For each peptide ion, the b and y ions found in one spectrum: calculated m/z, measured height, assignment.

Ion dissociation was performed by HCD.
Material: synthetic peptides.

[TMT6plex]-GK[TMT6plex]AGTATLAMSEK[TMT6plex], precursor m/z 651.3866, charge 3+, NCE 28
322.728 2 b2^2+
358.247 2 b3^2+
362.199 1 y4^2+
376.276 18 y1
386.758 4 b4^2+
437.282 12 b5^2+
472.800 20 b6^2+
505.318 14 y2
523.324 49 b7^2+
579.866 66 b8^2+
592.350 41 y3
615.385 100 b9^2+
619.337 3 y10^2+
680.905 33 b10^2+
723.391 31 y4
724.421 21 b11^2+
788.942 6 b12^2+
794.428 28 y5
907.512 7 y6
944.593 1 b6
1008.560 4 y7
1045.641 2 b7
1079.597 2 y8
1158.725 1 b8
1229.762 2 b9

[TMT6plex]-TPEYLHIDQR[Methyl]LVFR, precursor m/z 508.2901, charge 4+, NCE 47
175.119 39 y1
322.187 14 y2
331.218 100 b1
399.900 2 y9^3+
416.761 73 y6^2+
421.256 15 y3
428.271 2 b2
474.275 8 y7^2+
530.817 10 y8^2+
534.340 22 y4
557.313 97 b3
599.346 9 y9^2+
655.888 2 y10^2+
720.377 32 b4
805.449 6 b11^2+
833.461 11 b5

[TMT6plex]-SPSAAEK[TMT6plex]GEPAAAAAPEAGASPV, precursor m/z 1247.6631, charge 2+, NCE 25
215.139 8 y2
302.171 2 y3
317.202 4 b1
501.267 4 y6
572.324 1 b4
643.361 1 b5
727.362 36 y8
772.404 4 b6
777.930 1 b12^2+
798.399 9 y9
813.449 3 b13^2+
848.967 7 b14^2+
869.436 3 y10
884.486 29 b15^2+
933.012 1 b16^2+
940.473 2 y11
997.523 13 y20^2+
1011.511 2 y12
1033.052 22 b18^2+
1061.563 8 b19^2+
1089.566 4 y22^2+
1097.081 43 b20^2+
1129.662 3 b7
1140.597 100 b21^2+
1179.600 9 y14
1186.683 1 b8
1189.124 1 b22^2+
1315.726 12 b9
1483.816 2 b11
1554.853 2 b12
1625.890 2 b13
1696.927 4 b14
1767.964 9 b15

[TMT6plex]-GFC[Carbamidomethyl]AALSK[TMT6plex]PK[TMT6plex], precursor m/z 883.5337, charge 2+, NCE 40
287.192 32 b1
376.276 34 y1
434.260 22 b2
473.328 100 y2
594.291 35 b3
647.373 7 b8^2+
665.328 40 b4
736.365 54 b5
830.586 9 y3
849.449 29 b6
917.618 12 y4
936.481 20 b7
1030.703 6 y5
1101.740 5 y6
1172.777 4 y7
1293.739 8 b8

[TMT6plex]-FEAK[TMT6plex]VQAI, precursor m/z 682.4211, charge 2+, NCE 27
331.198 2 y3
377.239 15 b1
467.792 16 b4^2+
506.281 19 b2
517.326 31 b5^2+
577.318 4 b3
581.355 94 b6^2+
616.874 100 b7^2+
787.524 5 y5
858.561 11 y6
987.604 8 y7
1033.645 4 b5

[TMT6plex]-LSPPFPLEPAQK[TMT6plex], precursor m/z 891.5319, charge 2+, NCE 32
343.254 55 b1
376.276 20 y1
430.286 94 b2
504.334 12 y2
506.305 7 y7^2+
527.339 3 b3
575.371 3 y3
579.840 2 y8^2+
628.366 3 y9^2+
672.424 90 y4
676.892 100 y10^2+
720.408 7 y11^2+
771.460 26 b5
801.467 13 y5
868.513 1 b6
914.551 3 y6
981.597 5 b7
1011.604 45 y7
1110.640 17 b8
1158.672 5 y8
1255.725 13 y9
1278.729 1 b10
1352.778 31 y10
1406.788 2 b11
1439.810 10 y11

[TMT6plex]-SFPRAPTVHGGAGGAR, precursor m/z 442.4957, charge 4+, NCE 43
175.119 36 y1
246.156 3 y2
303.178 6 y3
317.202 20 b1
341.673 15 y8^2+
359.216 41 b4^2+
360.199 28 y4
394.734 15 b5^2+
408.235 6 b9^3+
427.242 6 b10^3+
431.236 14 y5
443.261 6 b6^2+
446.249 8 b11^3+
464.271 29 b2
488.258 30 y6
490.257 4 y11^2+
493.785 61 b7^2+
543.319 36 b8^2+
545.279 100 y7
561.323 2 b3
682.338 11 y8
717.424 2 b4
986.562 7 b7

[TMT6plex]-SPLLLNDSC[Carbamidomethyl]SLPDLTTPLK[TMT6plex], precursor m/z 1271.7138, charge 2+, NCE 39
317.202 37 b1
376.276 50 y1
414.255 3 b2
489.360 6 y2
527.339 38 b3
586.413 100 y3
640.423 49 b4
687.460 23 y4
753.507 26 b5
788.508 12 y5
867.550 8 b6
901.592 21 y6
982.577 24 b7
1016.619 4 y7
1069.609 8 b8
1113.672 39 y8
1229.640 5 b9
1316.672 11 b10
1429.756 10 b11

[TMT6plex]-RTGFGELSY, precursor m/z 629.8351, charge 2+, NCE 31
182.081 30 y1
269.113 42 y2
374.719 7 b5^2+
382.197 3 y3
386.271 5 b1
439.240 100 b6^2+
495.782 37 b7^2+
539.298 52 b8^2+
691.409 4 b4
748.430 5 b5
877.473 50 b6
990.557 17 b7
1077.589 9 b8

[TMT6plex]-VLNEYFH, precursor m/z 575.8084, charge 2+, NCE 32
156.077 100 y1
303.145 25 y2
329.239 10 b1
442.323 8 b2
466.208 4 y3
556.366 12 b3
685.408 50 b4
848.472 49 b5
995.540 29 b6

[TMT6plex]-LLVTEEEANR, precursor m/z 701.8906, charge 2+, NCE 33
175.119 57 y1
343.254 100 b1
360.199 49 y3
456.338 72 b2
489.242 33 y4
555.407 62 b3
618.284 39 y5
656.454 10 b4
785.497 41 b5
848.374 62 y7
914.540 51 b6
947.443 65 y8
1043.582 61 b7
1060.527 97 y9
1114.619 13 b8
1228.662 28 b9